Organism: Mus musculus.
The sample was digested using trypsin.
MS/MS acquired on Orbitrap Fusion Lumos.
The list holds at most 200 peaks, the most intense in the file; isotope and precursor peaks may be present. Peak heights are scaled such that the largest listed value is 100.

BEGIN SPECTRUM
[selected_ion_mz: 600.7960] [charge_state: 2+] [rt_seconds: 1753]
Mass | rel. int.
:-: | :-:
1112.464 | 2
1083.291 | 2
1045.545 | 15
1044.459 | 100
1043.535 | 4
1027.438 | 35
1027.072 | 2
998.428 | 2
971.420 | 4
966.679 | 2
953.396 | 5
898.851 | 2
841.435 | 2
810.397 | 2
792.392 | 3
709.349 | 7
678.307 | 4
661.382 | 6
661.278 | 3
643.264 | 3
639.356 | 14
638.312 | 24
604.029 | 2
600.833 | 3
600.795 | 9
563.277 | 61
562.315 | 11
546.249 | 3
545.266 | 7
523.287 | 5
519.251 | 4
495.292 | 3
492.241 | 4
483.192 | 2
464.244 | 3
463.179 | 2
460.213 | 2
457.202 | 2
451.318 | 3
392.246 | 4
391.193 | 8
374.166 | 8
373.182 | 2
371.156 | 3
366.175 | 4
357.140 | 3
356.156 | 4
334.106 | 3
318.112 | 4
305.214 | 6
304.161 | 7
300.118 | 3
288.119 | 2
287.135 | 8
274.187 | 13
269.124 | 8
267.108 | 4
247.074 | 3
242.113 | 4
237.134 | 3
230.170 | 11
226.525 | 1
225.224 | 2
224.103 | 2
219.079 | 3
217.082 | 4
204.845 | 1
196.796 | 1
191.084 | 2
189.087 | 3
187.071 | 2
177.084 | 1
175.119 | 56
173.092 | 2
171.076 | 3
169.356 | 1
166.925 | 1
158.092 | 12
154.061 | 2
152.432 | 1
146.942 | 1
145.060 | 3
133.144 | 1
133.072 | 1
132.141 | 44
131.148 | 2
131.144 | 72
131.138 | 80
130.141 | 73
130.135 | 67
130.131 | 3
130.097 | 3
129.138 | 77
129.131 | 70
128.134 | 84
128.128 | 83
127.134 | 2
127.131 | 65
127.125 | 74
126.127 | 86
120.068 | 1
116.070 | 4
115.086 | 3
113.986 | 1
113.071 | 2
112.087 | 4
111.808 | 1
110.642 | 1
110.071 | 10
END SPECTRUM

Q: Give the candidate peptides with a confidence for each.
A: (+304.21)-SMDATSER
Confidence: secure, 99%
Other possibilities: none

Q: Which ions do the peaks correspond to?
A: 112.09 -> imm(R-NH3), 126.13 -> reporter, 127.13 -> reporter, 127.13 -> reporter, 127.13 -> reporter, 128.13 -> reporter, 128.13 -> reporter, 129.13 -> reporter, 129.14 -> reporter, 130.13 -> reporter, 130.14 -> reporter, 130.14 -> reporter, 131.14 -> reporter, 131.14 -> reporter, 131.15 -> reporter, 132.14 -> reporter, 133.14 -> reporter, 158.09 -> y1-NH3, 175.12 -> y1, 287.14 -> y2-NH3, 288.12 -> internal-DAT, 304.16 -> y2, 305.21 -> cleaved tag, 318.11 -> internal-MDA, 373.18 -> y3-H2O, 374.17 -> y3-NH3, 391.19 -> y3, 392.25 -> b1, 492.24 -> y4, 495.29 -> a2, 523.29 -> b2, 545.27 -> y5-H2O, 546.25 -> y5-NH3, 563.28 -> y5, 600.80 -> parent++, 638.31 -> b3, 661.28 -> y6-NH3, 678.31 -> y6, 709.35 -> b4, 792.39 -> b5-H2O, 810.40 -> b5

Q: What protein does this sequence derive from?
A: Argininosuccinate lyase (Asl, Q91YI0), residues 229 to 236.

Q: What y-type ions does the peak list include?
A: y1, y2, y3, y4, y5 and y6.

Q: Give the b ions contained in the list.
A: b1, b2, b3, b4 and b5.